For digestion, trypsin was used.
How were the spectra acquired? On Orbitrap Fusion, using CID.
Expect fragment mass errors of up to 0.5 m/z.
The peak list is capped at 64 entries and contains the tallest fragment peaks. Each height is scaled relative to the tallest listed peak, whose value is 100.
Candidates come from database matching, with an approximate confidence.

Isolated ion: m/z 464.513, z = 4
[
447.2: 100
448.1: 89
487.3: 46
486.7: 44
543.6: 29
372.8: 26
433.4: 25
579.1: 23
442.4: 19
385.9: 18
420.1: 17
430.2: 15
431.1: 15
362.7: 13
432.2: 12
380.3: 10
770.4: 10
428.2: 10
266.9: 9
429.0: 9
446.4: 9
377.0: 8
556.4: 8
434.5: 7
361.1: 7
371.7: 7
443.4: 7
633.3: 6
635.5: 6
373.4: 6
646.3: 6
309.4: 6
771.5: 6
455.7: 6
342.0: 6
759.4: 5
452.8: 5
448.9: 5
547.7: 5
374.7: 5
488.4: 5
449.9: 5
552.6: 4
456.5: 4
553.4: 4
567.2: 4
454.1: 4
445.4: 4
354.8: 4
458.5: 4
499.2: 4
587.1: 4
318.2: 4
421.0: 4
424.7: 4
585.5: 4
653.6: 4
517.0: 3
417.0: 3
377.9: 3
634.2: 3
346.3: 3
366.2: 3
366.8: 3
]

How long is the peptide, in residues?
Number of residues: 17.

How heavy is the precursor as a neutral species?
1854.023 Da; that is (m/z − 1.00728) times 4.

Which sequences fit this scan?
1) SLRDINALLDPDAKSAR (secure)

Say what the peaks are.
y9^2 at 486.7 | y10^2 at 543.6 | y7^2 at 372.8 | b8-H2O^2 at 433.4 | y11^2 at 579.1 | b8^2 at 442.4 | b7^2 at 385.9 | y8^2 at 430.2 | y10^3 at 362.7 | b7 at 770.4 | y5^2 at 266.9 | b7 isotope at 771.5

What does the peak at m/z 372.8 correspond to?
Peak at m/z 372.8, assigned y7^2: the last 7 residues (PDAKSAR), charge 2+.

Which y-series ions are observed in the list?
y5, y7, y8, y9, y10 and y11.